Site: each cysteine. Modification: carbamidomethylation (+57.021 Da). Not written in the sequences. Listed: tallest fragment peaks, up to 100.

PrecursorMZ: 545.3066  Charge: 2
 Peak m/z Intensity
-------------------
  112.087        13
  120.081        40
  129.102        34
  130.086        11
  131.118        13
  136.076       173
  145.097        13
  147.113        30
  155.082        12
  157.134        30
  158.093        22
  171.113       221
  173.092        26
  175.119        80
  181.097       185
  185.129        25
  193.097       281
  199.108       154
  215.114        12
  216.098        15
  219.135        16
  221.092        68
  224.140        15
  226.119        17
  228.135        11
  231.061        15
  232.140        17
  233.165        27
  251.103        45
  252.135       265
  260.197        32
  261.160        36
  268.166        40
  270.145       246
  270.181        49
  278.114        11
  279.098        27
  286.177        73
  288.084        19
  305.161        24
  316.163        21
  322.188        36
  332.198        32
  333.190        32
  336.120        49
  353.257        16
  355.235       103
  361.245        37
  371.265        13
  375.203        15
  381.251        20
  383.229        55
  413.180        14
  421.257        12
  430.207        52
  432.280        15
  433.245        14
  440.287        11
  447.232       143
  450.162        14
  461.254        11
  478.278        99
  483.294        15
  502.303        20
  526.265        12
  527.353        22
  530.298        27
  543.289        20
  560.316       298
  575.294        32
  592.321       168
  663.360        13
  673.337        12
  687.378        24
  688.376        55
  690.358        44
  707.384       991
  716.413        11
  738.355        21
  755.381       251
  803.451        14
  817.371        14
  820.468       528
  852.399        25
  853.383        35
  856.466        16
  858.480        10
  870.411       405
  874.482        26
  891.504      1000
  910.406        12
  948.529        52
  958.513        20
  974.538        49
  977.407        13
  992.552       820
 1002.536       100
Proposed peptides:
* PTAIFINTGR [0.99]
Mods: none
Precursor mass error: +0.7 ppm
Intensity explained: 70%
Backbone bonds with an ion: 9 of 9
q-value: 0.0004
From protein: Glyoxylate reductase/hydroxypyruvate reductase (g.21840, A0A1B6G5C5)
Position in protein: 99-108
Neutral mass: 1088.599 Da
Interpreted peaks:
- 112.087: immonium R-NH3
- 120.081: immonium F
- 145.097: internal TA-CO
- 155.082: internal TA-H2O
- 157.134: internal AI-CO
- 158.093: y1-NH3
- 171.113: a2
- 173.092: internal TA
- 175.119: y1
- 181.097: b2-H2O
- 185.129: internal AI
- 199.108: b2
- 215.114: y2-NH3
- 216.098: internal NT
- 228.135: internal IN
- 232.140: y2
- 233.165: internal IF-CO
- 252.135: b3-H2O
- 261.160: internal IF
- 268.166: internal TAI-H2O
- 270.145: b3
- 286.177: internal TAI
- 316.163: y3-NH3
- 332.198: internal AIF
- 333.190: y3
- 355.235: a4
- 375.203: internal FIN
- 383.229: b4
- 430.207: y4-NH3
- 433.245: internal TAIF
- 447.232: y4
- 502.303: a5
- 530.298: b5
- 543.289: y5-NH3
- 560.316: y5
- 690.358: y6-NH3
- 707.384: y6
- 820.468: y7
- 858.480: b8
- 874.482: y8-NH3
- 891.504: y8
- 974.538: y9-H2O
- 992.552: y9

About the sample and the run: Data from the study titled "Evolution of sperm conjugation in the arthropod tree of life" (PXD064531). Recorded for this sample: organism: Cuerna striata; material: spermatostyles (pooled from several males); extract: SDS-PAGE gel slice, in-gel tryptic digest; fraction: gel slice 2. Proteins were digested with trypsin. Recorded on Orbitrap Fusion Lumos.